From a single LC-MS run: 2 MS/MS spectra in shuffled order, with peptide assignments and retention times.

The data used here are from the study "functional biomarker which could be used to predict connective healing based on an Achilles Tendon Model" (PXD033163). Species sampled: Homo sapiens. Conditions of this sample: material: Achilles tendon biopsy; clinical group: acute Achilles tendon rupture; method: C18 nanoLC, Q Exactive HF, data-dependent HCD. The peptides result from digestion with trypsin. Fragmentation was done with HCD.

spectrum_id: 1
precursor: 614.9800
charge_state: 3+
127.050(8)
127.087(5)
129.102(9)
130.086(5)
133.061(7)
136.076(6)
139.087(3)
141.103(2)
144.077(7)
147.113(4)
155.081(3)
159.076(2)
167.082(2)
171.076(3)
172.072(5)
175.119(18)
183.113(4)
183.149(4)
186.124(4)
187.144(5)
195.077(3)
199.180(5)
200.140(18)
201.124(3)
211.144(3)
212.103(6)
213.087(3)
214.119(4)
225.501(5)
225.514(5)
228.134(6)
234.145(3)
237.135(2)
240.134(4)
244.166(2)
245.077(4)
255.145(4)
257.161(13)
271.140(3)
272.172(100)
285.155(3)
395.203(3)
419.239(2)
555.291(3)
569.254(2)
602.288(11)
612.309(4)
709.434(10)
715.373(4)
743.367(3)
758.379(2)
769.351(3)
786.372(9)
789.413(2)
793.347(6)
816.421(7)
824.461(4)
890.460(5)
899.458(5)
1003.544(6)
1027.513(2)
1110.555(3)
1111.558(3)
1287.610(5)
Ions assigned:
| m/z | ion |
|---|---|
| 175.119 | y1+ +R |
| 272.172 | y2+ +P |
| 602.288 | y5+ +TND |
| 715.373 | y6+ +I |
| 816.421 | y7+ +T |
| 172.072 | b1+ +(+57.02)-N |
| 285.155 | b2+ +I |
| 786.372 | b6+ |
| 899.458 | b7+ +L |
| 1027.513 | b8+ +Q |
| 255.145 | y2-NH3+ |
| 769.351 | b6-NH3+ |
| 1110.555 | b9-H2O+ |
| 144.077 | a1+ |
| 257.161 | a2+ |
| 758.379 | a6+ |
| 213.087 | int DP |
| 1111.558 | b9-H2O+ isotope |
Ranked matches:
1) (+57.02)-NIDRTELQTITNDPR, probability 0.85
Retention time: 38.8 min

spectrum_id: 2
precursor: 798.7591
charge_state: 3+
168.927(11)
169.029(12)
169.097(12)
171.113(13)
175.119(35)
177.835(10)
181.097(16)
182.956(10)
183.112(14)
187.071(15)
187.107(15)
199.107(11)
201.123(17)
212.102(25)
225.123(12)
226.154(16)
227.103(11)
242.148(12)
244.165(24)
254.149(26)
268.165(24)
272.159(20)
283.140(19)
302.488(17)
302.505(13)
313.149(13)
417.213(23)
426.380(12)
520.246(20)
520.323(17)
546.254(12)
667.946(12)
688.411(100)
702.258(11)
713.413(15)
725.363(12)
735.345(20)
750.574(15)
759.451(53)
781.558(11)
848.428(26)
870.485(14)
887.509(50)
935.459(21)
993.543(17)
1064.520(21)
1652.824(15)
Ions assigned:
| m/z | ion |
|---|---|
| 175.119 | y1+ +R |
| 520.323 | y4+ +VVF |
| 688.411 | y6+ +PA |
| 759.451 | y7+ +A |
| 887.509 | y8+ +Q |
| 171.113 | b1+ +(+57.02)-I |
| 272.159 | b2+ +T |
| 735.345 | b5+ +YYH |
| 848.428 | b6+ +L |
| 935.459 | b7+ +S |
| 870.485 | y8-NH3+ |
| 254.149 | b2-H2O+ |
| 417.213 | b3-H2O+ |
| 1064.520 | b8-H2O+ |
| 244.165 | a2+ |
| 169.097 | int AP |
| 181.097 | int PT-H2O |
| 183.112 | int LS-H2O |
| 199.107 | int PT |
| 201.123 | int LS |
| 242.148 | int IQ |
| 268.165 | int PAV |
| 313.149 | int PTN |
Ranked matches:
1) (+57.02)-ITYYHLSFPTNIQAPAVVFR, probability 0.85
Retention time: 80.0 min